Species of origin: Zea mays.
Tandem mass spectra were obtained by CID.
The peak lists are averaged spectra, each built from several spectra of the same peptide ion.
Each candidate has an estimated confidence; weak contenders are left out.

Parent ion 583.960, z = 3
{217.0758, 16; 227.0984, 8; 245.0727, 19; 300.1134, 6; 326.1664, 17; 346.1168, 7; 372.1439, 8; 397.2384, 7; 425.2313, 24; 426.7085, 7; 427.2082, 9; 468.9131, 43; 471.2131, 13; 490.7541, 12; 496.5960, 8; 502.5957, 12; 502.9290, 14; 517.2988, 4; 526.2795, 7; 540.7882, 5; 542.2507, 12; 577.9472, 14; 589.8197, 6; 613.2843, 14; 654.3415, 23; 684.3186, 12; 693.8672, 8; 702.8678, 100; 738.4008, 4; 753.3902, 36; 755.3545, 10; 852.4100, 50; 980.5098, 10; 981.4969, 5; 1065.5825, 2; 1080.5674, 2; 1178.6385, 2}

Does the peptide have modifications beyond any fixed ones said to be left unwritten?
No, none.

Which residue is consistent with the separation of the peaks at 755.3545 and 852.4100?
The separation is 97.0555, consistent with proline (P) at residue mass 97.0528.

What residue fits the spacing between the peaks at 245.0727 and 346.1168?
Measured gap 101.0441 versus residue mass 101.0477: a match to threonine (T).

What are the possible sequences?
1) DETPEVVKPAAAAVESH 0.99

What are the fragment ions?
y3 at 372.1439, y4 at 471.2131, y5 at 542.2507, y6 at 613.2843, y7 at 684.3186, y8 at 755.3545, y9 at 852.4100, y9(2+) at 426.7085, y10 at 980.5098, y10(2+) at 490.7541, y12 at 1178.6385, y12(2+) at 589.8197, y13(2+) at 654.3415, y14(2+) at 702.8678, y14(3+) at 468.9131, y15(2+) at 753.3902, y15(3+) at 502.5957, b2 at 245.0727, b3 at 346.1168, y14-H2O(2+) at 693.8672, a2 at 217.0758, p-H2O(3+) at 577.9472, internal PE at 227.0984, internal PEV at 326.1664, internal PEVV at 425.2313, internal TPEV at 427.2082, y15(3+) iso1 at 502.9290, y10 iso1 at 981.4969